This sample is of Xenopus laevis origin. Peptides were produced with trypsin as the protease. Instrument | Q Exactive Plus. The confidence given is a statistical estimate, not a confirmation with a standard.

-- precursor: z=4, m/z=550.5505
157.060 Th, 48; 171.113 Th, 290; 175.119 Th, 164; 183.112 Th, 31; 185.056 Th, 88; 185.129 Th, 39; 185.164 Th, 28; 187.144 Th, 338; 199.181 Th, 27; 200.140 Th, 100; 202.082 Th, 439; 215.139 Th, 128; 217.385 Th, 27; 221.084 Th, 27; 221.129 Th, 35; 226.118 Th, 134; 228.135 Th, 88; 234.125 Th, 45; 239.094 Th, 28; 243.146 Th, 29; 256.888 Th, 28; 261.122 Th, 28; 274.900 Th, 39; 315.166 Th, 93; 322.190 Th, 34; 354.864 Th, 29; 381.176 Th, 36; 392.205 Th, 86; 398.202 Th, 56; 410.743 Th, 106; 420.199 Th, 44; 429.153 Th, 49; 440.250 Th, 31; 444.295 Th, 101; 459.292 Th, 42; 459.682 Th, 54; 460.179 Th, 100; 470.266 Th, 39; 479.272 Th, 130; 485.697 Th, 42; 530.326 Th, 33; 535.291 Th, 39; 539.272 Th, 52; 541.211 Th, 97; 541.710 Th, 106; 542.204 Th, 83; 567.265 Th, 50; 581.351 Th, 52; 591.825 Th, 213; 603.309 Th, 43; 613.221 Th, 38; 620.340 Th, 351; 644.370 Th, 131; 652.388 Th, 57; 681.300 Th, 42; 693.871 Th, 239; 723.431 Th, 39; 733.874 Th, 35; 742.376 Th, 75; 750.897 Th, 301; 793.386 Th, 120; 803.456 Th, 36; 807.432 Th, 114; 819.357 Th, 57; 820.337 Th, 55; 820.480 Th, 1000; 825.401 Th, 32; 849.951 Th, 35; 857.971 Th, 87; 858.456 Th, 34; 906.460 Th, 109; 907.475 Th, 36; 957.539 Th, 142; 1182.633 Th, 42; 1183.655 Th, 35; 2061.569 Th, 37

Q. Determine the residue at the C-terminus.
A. Arginine (R)

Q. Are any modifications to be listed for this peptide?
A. No, there is none to report.

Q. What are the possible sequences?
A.
1. AVSNLTINFGPQHPAAHGVLR [0.99]

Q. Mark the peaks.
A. 171.113: b2+, 175.119: y1+, 187.144: internal-LT-CO, 200.140: internal-NL-CO, 202.082: internal-SN, 215.139: internal-LT, 226.118: internal-PQ, 228.135: internal-NL, 315.166: internal-SNL, 410.743: y8++, 420.199: internal-GPQH, 444.295: y4+, 479.272: y9++, 581.351: y5+, 591.825: y11++, 620.340: y12++, 652.388: y6+, 693.871: y13++, 723.431: y7+, 742.376: y14-NH3++, 750.897: y14++, 803.456: y8-NH3+, 807.432: y15++, 820.480: y8+, 857.971: y16++, 957.539: y9+, 1182.633: y11+

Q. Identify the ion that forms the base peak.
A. m/z 820.480 is due to y8+, that is, the last 8 residues (PAAHGVLR), charge 1+.

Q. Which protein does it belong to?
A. NADH dehydrogenase [ubiquinone] iron-sulfur protein 2, mitochondrial (ndufs2.S, Q32NR8), residues 72 to 92 (other genes whose proteins hold it: 1).